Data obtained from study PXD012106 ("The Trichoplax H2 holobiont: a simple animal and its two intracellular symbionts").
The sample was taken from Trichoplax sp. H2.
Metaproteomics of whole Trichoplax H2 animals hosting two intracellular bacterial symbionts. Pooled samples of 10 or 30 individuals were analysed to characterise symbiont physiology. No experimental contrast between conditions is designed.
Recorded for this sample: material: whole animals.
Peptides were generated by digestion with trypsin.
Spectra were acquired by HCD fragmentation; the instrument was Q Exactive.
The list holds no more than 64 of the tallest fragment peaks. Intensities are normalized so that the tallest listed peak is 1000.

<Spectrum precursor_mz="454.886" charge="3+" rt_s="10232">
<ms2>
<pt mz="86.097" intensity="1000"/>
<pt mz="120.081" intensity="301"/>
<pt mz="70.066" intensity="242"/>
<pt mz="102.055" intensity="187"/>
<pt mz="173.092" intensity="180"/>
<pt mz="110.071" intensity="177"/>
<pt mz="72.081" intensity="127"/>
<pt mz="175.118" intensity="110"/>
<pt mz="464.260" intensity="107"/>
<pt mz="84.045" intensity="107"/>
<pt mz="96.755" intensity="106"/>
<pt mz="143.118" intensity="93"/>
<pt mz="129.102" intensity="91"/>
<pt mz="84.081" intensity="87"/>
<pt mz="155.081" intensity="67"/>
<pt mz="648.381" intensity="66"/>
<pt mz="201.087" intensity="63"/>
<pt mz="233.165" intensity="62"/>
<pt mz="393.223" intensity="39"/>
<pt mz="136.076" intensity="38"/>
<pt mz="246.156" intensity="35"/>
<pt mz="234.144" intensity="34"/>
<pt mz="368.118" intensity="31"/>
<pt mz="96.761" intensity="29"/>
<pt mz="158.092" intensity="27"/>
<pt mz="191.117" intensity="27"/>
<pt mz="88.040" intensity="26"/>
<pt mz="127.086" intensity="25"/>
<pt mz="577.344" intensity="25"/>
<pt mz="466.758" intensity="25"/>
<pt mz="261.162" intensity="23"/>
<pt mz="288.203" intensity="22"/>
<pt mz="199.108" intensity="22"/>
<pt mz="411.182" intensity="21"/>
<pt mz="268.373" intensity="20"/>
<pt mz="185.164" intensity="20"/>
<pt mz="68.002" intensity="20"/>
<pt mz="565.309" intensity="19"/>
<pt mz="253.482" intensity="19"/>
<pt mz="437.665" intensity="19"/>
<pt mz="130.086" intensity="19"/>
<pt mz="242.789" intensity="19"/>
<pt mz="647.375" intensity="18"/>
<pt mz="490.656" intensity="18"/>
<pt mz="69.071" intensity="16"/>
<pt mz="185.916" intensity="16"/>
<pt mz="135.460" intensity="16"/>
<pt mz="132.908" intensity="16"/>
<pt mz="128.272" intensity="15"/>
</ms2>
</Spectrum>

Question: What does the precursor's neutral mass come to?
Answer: It is 1361.636 Da, since (m/z − 1.00728) × 3 gives that value.

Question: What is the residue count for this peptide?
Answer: Its length is 12 residues.

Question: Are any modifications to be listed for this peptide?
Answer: None.

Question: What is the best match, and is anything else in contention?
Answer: AEDDHFAIAFAR, almost certain

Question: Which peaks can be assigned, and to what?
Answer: 84.045 = imm E-H2O, 86.097 = imm L/I, 88.040 = imm D, 102.055 = imm E, 110.071 = imm H, 120.081 = imm F, 158.092 = y1-NH3, 173.092 = a2, 175.118 = y1, 201.087 = b2, 246.156 = y2, 368.118 = int(DDH), 393.223 = y3, 464.260 = y4, 466.758 = y8²⁺, 577.344 = y5, 648.381 = y6